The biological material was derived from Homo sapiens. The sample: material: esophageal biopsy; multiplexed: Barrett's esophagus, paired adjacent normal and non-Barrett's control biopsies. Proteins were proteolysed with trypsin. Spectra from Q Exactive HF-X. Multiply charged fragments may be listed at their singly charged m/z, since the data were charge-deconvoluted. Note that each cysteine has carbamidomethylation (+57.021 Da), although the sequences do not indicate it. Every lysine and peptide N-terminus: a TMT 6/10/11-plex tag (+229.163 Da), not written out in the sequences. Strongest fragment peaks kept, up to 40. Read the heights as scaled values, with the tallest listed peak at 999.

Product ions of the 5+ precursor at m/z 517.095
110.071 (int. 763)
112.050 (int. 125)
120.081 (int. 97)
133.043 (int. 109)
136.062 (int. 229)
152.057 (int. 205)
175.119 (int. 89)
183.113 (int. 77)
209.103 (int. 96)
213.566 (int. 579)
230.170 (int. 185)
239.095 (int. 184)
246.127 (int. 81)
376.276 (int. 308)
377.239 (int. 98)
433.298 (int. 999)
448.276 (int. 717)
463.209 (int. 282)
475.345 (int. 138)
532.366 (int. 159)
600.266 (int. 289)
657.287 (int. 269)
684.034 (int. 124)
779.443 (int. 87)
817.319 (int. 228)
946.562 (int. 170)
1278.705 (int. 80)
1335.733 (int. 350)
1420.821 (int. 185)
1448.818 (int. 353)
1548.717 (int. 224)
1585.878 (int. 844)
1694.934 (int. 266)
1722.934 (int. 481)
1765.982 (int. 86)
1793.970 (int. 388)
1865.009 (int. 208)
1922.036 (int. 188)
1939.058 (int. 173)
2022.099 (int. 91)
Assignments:
110.071: H immonium
120.081: F immonium
209.103: internal-HA
230.170: tag ion
376.276: y1
433.298: y2
532.366: y3
684.034: b15+++
946.562: b4
1278.705: b7
1335.733: b8
1420.821: a9
1448.818: b9
1585.878: b10
1694.934: a11
1722.934: b11
1765.982: a12
1793.970: b12
1865.009: b13
1922.036: b14
Sequence: ETEKFGQGIHHAAGQVGK
Confidence: 99%
Close rivals: nothing close
Theoretical neutral mass: 2580.4381 Da
Matched intensity: 60%
Cleavages seen: 12 of 17
Protein: Suprabasin (SBSN, Q6UWP8)
Protein positions: 220-237
Observed mass: 2580.439 Da